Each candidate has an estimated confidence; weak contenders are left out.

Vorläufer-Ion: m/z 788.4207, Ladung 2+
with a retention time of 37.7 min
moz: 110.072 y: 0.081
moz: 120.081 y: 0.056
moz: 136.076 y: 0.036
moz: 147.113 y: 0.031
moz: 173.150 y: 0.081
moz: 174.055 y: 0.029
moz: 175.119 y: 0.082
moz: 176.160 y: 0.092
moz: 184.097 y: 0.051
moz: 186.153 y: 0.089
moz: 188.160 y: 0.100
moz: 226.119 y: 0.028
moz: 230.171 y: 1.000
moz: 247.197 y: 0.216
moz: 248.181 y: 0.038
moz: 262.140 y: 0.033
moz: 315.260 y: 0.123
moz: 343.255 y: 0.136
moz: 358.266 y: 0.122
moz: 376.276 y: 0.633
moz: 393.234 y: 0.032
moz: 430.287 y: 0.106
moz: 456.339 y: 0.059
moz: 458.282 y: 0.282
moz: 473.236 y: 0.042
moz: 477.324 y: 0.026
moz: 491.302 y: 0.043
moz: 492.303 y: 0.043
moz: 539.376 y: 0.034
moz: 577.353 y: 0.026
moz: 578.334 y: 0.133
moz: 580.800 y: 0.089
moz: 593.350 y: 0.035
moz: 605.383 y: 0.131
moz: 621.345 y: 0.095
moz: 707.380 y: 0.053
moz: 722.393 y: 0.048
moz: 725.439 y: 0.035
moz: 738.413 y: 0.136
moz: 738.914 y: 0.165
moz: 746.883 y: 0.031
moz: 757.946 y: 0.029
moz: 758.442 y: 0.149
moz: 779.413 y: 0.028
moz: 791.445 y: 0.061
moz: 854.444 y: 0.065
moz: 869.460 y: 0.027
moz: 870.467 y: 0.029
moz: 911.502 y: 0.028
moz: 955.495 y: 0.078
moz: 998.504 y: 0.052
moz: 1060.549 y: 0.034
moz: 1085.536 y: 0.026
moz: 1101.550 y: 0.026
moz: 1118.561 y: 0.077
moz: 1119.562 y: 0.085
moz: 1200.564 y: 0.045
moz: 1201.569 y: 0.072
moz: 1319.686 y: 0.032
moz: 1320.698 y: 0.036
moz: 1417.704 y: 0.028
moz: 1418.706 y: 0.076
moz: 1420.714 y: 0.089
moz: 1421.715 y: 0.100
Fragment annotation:
whole tag: 230.171
y1: 376.276
b1: 458.282
y3: 578.334
y1-H2O: 358.266
a1: 430.287
b2: 621.345
y7 M+1: 1119.562
y6: 955.495
y7: 1118.561
y5: 854.444
imm F: 120.081
y4: 707.380
b5: 998.504
b3: 722.393
b7: 1200.564
y2: 491.302
imm Y: 136.076
a2: 593.350
b4 M+1: 870.467
p-H2O++: 779.413
b4: 869.460
b6: 1085.536
Proposed sequence: (tmt)-K(succ)YTFESDK(tmt) (confidence 90%)
PTMs: a TMT 6/10/11-plex tag on the N-terminus, succinylation on K1 and a TMT 6/10/11-plex tag on K8
Calculated mass: 1574.8234 Da
Precursor error: +2.2 ppm
Intensity explained: 53%
Bonds covered: 7 of 7
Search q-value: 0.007
Organism: Mus musculus
Residues the ladder does not order: none

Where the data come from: The sample material stems from Mus musculus. Experimental condition: strain: C57BL/6 background; material: tibialis anterior muscle; health: mixed: healthy and Duchenne muscular dystrophy models; multiplexed genotypes: wild type, mdx, mdx52 (3 mice each); fraction: IEF fraction 29. Proteins were proteolysed with trypsin. Acquisition details: instrument Q Exactive, fragmentation HCD.